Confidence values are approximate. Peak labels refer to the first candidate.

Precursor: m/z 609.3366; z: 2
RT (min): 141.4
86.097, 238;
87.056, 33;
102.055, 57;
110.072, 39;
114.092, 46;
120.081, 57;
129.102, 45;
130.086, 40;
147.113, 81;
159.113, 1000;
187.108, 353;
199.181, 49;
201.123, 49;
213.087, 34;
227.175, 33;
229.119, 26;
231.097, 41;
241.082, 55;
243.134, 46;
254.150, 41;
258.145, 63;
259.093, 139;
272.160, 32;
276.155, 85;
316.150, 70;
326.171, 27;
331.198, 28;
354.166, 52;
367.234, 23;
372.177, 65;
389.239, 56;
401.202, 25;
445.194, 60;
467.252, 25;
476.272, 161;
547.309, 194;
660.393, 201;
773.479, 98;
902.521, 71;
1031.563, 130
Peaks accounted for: 147.113 y1, 276.155 y2, 389.239 y3, 476.272 y4, 547.309 y5, 660.393 y6, 773.479 y7, 902.521 y8, 1031.563 y9, 187.108 b2, 316.150 b3, 445.194 b4, 129.102 y1-18, 130.086 y1-17, 258.145 y2-18, 159.113 a2, 199.181 int(IL-28), 201.123 int(SL), 227.175 int(IL), 229.119 int(VE), 231.097 int(EE-28), 241.082 int(EE-18), 243.134 int(EI), 254.150 int(LAS-18), 259.093 int(EE), 272.160 int(LAS), 354.166 int(EEI-18), 372.177 int(EEI), 401.202 int(ASLE), 86.097 Imm-L/I, 102.055 Imm-E
Interpretation: SVEEILASLEK
Certainty: 99%
Molecular formula: C53H92N12O20
Calculated monoisotopic mass: 1216.6551 Da
Explained intensity: 92%
Backbone bonds with an ion: 9 of 10
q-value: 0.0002
Protein match: 3-hydroxyisobutyryl-CoA hydrolase, mitochondrial (hach-1, Q19278)
Position in protein: 275-285
Taxon: Caenorhabditis elegans

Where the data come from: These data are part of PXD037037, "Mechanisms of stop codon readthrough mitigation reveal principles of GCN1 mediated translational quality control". The study covers Caenorhabditis elegans and Homo sapiens. The protease here was trypsin. MS instrument: Q Exactive HF | fragmentation: HCD.